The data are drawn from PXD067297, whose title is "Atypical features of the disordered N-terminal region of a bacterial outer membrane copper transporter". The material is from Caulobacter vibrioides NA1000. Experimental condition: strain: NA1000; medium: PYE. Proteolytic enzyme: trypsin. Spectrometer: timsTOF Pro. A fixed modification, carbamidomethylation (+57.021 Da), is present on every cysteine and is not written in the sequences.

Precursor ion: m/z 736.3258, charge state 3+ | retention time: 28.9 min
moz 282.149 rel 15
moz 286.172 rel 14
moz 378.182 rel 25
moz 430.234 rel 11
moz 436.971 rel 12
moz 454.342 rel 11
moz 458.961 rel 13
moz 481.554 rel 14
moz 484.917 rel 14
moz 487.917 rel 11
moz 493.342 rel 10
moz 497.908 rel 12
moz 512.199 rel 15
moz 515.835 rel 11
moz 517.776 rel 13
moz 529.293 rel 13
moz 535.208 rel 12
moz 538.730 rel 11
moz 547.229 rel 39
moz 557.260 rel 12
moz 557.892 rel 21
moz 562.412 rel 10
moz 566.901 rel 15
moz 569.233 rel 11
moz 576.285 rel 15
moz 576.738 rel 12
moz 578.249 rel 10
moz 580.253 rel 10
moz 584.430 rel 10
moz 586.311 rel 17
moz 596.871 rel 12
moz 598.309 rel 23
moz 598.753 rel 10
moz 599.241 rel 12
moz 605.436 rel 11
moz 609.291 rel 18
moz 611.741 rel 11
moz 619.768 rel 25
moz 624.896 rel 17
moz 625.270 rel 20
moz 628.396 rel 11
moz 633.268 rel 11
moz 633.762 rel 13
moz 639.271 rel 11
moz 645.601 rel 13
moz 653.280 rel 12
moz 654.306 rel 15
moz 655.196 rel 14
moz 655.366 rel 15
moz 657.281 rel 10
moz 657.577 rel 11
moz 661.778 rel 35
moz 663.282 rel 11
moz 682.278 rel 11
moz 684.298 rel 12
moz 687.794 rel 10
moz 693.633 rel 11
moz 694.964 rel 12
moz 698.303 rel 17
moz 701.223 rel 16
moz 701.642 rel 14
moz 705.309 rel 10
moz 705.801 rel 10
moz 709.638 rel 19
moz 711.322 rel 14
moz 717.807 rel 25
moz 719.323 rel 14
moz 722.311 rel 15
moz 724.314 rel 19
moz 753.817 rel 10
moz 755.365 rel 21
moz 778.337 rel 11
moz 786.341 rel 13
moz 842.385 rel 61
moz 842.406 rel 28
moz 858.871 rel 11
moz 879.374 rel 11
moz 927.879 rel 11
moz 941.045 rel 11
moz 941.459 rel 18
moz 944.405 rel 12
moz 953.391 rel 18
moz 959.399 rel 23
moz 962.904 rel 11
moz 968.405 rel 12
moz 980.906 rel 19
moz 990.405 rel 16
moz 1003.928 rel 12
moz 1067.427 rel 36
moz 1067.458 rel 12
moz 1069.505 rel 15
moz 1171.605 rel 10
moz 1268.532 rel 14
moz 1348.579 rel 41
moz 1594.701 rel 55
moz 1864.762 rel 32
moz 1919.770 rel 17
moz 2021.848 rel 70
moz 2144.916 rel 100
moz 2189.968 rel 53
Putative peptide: ALTGSYATYDAQVSTGYETGK with an aluminium ion in place of three protons (+23.958 Da); the site is not settled [possible, 40%] or other [possible, 60%]
Neutral mass: 2205.956 Da
Fragment ions: 286.17: b3; 378.18: y7²⁺; 430.23: b5; 580.25: y5-NH3; 654.31: y6; 755.37: y7; 842.39: y8; 941.46: y9; 1067.43: b10; 1069.51: y10; 1348.58: b13-NH3; 1864.76: y17